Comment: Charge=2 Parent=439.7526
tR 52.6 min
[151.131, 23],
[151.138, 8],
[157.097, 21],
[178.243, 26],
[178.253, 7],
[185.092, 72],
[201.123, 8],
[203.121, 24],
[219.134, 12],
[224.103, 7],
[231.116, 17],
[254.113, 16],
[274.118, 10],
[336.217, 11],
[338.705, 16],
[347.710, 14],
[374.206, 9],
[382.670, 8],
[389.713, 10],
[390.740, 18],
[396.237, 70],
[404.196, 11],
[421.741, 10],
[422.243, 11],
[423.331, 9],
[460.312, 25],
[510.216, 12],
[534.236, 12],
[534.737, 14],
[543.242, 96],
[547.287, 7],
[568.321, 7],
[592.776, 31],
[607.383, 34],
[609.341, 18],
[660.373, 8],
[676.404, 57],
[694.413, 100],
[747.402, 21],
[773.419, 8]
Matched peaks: y6 694.413, b2 185.092, y7++ 396.237, y6-H2O 676.404, y5 607.383, y4 460.312, a2 157.097, b7 747.402, y6-H2O++ 338.705, b3-H2O 254.113, y6++ 347.710, y2 219.134, b7++ 374.206, b6 660.373, y2-H2O 201.123, b5 547.287
Possible peptides:
1) SPSFKLSL 99%
PTMs: none
Elemental formula: C41H67N9O12
Backbone bonds with an ion: 7 of 7
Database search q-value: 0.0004
From protein: Serine/threonine-protein phosphatase 4 regulatory subunit 3A (PPP4R3A, Q6IN85)
Position in protein: 741-748
Organism: Homo sapiens
Precursor neutral mass: 877.491 Da
Residues whose order the peaks leave open: none

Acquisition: Organism of origin: Homo sapiens. The sample: material: CD34-enriched hematopoietic progenitor cells from mobilized blood; clinical group: benign (no hematological malignancy); extract: HLA class I peptides (W6/32 immunoaffinity); method: nano-LC-MS/MS, Orbitrap Fusion Lumos, CID, positive. Which protease was used? None; the peptides were measured undigested. Fragmentation was carried out by CID.